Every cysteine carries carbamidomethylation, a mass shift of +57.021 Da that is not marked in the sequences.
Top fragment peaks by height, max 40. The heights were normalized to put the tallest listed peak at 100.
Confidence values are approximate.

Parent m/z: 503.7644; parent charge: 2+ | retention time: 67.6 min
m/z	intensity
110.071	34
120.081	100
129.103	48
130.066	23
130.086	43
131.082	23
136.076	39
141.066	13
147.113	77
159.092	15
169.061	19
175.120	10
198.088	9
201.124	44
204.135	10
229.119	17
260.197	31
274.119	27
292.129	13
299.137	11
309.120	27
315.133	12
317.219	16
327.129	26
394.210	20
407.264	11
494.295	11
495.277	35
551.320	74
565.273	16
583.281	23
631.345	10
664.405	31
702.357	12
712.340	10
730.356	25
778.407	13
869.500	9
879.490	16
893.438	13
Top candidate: IDFAQDIGK
P(correct): 0.99
Mods: none
Molecular formula: C45H71N11O15
Backbone bonds with an ion: 6 of 8
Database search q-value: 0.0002
Protein: Aminopeptidase (101744117, A0A8R1WJ70)
Taxon: Bombyx mori
Stretches of unproven order: A4-D6
Peak assignments: Imm-F = 120.081, y(1) = 147.113, y(1)-H2O = 129.103, a(2) = 201.124, y(1)-NH3 = 130.086, b(2) = 229.119, y(3) = 317.219, y(7) = 778.407, y(8) = 893.438, AQD internal = 315.133, y(2) = 204.135, y(6) = 631.345

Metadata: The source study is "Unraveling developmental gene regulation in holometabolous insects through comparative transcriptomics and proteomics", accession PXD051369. The analysed material came from Bombyx mori. The sample: material: whole animal; time: pupa, day 3 post-pupation; stage: pupa. Proteins were digested with trypsin. Setup: Orbitrap Exploris 480, HCD.